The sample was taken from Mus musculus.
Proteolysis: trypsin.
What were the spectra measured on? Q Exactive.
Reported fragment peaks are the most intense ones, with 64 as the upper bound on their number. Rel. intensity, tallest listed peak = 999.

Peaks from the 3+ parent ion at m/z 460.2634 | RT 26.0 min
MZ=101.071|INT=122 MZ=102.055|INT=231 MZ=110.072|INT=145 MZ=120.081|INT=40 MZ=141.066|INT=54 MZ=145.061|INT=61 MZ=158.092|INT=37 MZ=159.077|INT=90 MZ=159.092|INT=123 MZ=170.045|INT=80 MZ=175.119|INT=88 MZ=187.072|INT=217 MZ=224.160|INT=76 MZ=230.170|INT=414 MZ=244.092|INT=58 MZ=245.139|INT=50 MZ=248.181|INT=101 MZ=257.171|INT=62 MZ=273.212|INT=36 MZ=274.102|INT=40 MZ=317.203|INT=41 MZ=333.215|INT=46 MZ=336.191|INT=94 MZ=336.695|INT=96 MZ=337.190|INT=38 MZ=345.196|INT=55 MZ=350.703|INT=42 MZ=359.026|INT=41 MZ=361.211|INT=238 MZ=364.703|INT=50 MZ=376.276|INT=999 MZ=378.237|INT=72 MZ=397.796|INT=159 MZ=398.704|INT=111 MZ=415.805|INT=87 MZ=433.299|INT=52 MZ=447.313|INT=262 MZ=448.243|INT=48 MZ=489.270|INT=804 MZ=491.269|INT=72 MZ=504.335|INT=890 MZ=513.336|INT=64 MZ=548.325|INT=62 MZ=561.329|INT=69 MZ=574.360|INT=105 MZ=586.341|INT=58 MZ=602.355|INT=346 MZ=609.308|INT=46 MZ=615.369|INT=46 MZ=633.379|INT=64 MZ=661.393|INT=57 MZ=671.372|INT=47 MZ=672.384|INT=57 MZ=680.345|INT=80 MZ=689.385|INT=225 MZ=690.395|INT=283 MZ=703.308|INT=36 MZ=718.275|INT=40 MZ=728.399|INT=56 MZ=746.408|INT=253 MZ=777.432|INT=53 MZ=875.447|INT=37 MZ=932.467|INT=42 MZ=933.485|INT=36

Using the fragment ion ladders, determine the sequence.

The 3+ precursor at m/z 460.2634 corresponds to a neutral mass of 1377.768 Da.

y series, read from the C-terminus, beginning at water plus a proton (19.018):
y1 376.276: +357.258 = K(+229.16)
y2 447.313: +71.037 = A
y3 504.335: +57.022 = G
y4 633.379: +129.044 = E
y5 690.395: +57.016 = G
y6 777.432: +87.037 = S
Interval from the last y ion to the full peptide (MH+): 601.34 = an unresolved gap

b ions in order from the N-terminus, measured from a proton (1.007):
b1 361.211: +360.204 = M with the terminal +229.16
b2 489.270: +128.059 = Q
b3 602.355: +113.085 = L/I
b4 689.385: +87.030 = S
b5 746.408: +57.023 = G
b6 875.447: +129.039 = E
b7 932.467: +57.020 = G
(MH+ - H2O) less the final b ion: 428.30 = a gap that could be A + K(+229.16)

We match the spectrum to [TMT6plex]-MQLSGEGAK[TMT6plex], calculated mass 1377.769 Da. Telling L from I takes more than these masses.

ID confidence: 99%
Identified fragments: 376.276 (y1); 504.335 (y3); 489.270 (b2); 230.170 (tag ion); 602.355 (b3); 690.395 (y5); 447.313 (y2); 746.408 (b5); 361.211 (b1); 102.055 (imm. E); 689.385 (b4); 187.072 (int GE); 101.071 (imm. Q); 574.360 (a3); 336.695 (y5-H2O++); 159.077 (int GE-CO); 224.160 (y2++); 633.379 (y4); 145.061 (int SG); 244.092 (int GEG); 661.393 (a4); 672.384 (y5-H2O); 728.399 (b5-H2O); 777.432 (y6); 671.372 (b4-H2O); 615.369 (y4-H2O); 333.215 (a1); 932.467 (b7); 274.102 (int SGE); 337.190 (y5-NH3++); 875.447 (b6)